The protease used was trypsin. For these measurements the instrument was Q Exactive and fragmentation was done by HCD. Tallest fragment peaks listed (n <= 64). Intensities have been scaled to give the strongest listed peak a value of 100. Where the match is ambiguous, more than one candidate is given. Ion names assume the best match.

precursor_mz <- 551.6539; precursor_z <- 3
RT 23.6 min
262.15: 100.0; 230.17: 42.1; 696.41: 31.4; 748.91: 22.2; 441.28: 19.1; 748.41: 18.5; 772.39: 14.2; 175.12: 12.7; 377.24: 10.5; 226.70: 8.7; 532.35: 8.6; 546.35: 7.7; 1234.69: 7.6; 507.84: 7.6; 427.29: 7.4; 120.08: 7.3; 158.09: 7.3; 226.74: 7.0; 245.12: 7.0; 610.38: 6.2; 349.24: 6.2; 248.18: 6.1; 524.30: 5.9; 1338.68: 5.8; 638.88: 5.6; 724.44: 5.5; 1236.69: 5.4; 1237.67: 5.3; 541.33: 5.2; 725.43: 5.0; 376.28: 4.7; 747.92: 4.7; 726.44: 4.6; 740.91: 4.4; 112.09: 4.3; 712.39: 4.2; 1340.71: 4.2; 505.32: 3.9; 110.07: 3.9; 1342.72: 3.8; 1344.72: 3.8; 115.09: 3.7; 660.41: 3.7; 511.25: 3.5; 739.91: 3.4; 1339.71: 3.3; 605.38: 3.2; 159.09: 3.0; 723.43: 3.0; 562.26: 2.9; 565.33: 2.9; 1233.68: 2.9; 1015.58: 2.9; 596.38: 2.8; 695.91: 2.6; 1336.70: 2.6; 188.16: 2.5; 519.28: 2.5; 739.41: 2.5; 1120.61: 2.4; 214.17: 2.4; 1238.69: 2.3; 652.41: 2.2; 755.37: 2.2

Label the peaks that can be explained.
- 175.12: y1+ +R
- 262.15: y2+ +S
- 562.26: y5+ +QGD
- 772.39: y7+ +PL
- 565.33: y8++ +K(tmt)
- 377.24: b1+ +(tmt)-F
- 524.30: b2+ +F
- 441.28: b3++ +K(tmt)
- 546.35: b5++ +PL
- 610.38: b6++ +Q
- 696.41: b8++ +GD
- 739.91: b9++ +S
- 158.09: y1-NH3+
- 245.12: y2-NH3+
- 755.37: y7-NH3+
- 349.24: a1+
- 505.32: internal FK(tmt)
- 511.25: internal PLQGD
- 112.09: imm(R-NH3)
- 120.08: imm(F)
- 230.17: whole tag

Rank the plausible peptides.
(tmt)-FFK(tmt)PLQGDSR
ID confidence: almost certain, 99%